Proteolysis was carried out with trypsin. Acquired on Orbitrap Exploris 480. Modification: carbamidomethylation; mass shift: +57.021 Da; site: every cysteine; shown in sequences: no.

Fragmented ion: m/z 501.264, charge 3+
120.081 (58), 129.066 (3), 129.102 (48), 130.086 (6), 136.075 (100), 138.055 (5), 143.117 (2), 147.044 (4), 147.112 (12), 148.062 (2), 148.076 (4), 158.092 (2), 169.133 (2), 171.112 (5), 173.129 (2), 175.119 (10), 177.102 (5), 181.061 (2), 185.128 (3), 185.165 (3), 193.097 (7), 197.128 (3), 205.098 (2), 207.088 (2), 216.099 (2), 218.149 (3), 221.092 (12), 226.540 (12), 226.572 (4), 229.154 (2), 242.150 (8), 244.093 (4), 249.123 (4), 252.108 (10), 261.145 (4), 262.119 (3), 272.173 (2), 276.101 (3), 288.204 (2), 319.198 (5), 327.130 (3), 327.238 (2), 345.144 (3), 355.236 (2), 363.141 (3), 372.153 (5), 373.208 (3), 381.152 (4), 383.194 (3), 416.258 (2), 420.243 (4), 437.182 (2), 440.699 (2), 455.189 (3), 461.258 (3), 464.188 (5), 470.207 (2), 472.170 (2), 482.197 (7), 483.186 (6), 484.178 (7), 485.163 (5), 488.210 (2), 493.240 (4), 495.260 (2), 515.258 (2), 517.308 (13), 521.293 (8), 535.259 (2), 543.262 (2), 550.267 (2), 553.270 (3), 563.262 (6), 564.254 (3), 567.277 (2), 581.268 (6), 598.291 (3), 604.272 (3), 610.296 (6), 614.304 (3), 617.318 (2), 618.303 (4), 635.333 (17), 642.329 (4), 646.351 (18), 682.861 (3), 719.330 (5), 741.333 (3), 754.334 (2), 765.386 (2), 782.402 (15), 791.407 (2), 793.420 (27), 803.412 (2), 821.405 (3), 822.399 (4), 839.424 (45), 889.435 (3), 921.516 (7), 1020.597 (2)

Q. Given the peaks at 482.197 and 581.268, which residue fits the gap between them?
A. Gap: 99.071 | Match: valine (V) | Residue mass: 99.068

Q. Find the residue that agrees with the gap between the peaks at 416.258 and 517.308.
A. The step is 101.050; threonine (T) has residue mass 101.048 and matches it.

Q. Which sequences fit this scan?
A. HNETVKFETQLR, very high, 99%

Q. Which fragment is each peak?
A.
ion	m/z
F immonium	120.081
y1-17	158.092
y1	175.119
b2	252.108
y2	288.204
b3-18	363.141
b3	381.152
y3	416.258
y7^2+	461.258
b4-18	464.188
b4	482.197
b8^2+	493.240
prec-18^3+	495.260
y4	517.308
a5	553.270
b5-18	563.262
b5	581.268
y5	646.351
y11^2+	682.861
y6	793.420
y7	921.516
Probable second peptide in the scan: YGFNTTTAK, charge 2, m/z 501.75; its peaks: y1 147.112, y2 218.149, b2 221.092, y3 319.198, y4 420.243, y5 521.293, y6 635.333, y7 782.402, y8 839.424